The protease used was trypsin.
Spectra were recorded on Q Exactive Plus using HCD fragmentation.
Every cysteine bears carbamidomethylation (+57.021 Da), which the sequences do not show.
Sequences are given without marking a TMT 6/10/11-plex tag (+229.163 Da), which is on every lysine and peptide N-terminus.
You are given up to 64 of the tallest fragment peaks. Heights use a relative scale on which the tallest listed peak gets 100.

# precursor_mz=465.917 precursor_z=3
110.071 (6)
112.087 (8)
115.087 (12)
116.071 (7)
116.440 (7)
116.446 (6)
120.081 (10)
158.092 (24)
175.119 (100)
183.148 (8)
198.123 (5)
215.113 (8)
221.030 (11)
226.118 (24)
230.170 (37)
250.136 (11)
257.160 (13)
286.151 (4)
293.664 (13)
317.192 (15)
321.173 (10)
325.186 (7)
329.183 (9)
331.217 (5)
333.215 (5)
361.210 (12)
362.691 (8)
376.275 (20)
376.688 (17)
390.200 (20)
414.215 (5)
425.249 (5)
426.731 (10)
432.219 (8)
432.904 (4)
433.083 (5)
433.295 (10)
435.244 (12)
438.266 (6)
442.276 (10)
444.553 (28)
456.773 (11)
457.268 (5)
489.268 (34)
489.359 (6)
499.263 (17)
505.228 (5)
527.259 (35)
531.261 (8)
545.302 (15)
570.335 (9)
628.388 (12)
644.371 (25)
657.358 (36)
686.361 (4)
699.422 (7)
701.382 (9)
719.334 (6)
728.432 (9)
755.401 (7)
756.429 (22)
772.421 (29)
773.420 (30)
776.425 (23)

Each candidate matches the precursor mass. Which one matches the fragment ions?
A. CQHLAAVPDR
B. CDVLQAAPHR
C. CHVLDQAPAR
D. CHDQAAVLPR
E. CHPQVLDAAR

CHPQVLDAAR (E). How many b and y ions match? 2 for A, 3 for B, 4 for C, 4 for D and 10 for E.

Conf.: 99%
Assigned peaks: imm H at 110.071, imm R-NH3 at 112.087, y1-NH3 at 158.092, y1 at 175.119, whole tag at 230.170, y3 at 317.192, internal-PQV at 325.186, b4++ at 376.688, b1 at 390.200, y8-NH3++ at 426.731, y4 at 432.219, y8++ at 435.244, a2 at 499.263, b2 at 527.259, y5 at 545.302, y6 at 644.371, y7-NH3 at 755.401, y7 at 772.421